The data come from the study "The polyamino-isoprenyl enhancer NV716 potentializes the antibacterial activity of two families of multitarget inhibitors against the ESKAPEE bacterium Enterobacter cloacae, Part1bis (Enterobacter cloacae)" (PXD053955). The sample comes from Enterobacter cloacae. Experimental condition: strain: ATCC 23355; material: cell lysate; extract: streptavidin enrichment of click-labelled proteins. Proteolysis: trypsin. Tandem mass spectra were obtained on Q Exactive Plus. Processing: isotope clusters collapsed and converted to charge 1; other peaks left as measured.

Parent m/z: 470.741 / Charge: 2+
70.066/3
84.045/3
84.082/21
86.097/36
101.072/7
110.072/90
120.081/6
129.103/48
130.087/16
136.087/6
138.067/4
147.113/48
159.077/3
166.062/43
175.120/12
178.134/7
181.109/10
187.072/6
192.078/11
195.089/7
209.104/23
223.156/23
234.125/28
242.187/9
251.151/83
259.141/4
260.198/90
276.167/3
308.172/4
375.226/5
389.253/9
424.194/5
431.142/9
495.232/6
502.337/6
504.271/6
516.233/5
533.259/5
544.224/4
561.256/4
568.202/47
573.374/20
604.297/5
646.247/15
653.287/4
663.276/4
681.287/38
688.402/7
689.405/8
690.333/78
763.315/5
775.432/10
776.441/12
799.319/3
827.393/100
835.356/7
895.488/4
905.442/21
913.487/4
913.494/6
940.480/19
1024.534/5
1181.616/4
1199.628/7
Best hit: LHGEEDLK - 99%
Modifications: none; Elemental formula: C40H65N11O15; Neutral mass: 939.467 Da; Order not shown by the fragments: none
Peak annotations: 147.113 = y1 | 260.198 = y2 | 375.226 = y3 | 504.271 = y4 | 690.333 = y6 | 827.393 = y7 | 251.151 = b2 | 308.172 = b3 | 681.287 = b6 | 129.103 = y1-H2O | 130.087 = y1-NH3 | 242.187 = y2-H2O | 663.276 = b6-H2O | 223.156 = a2 | 653.287 = a6 | 940.480 = parent | 159.077 = GE-CO internal | 187.072 = GE internal | 195.089 = HG internal | 431.142 = GEED internal | 84.045 = imm(E-H2O) | 84.082 = imm(K-NH3) | 86.097 = imm(L/I) | 110.072 = imm(H)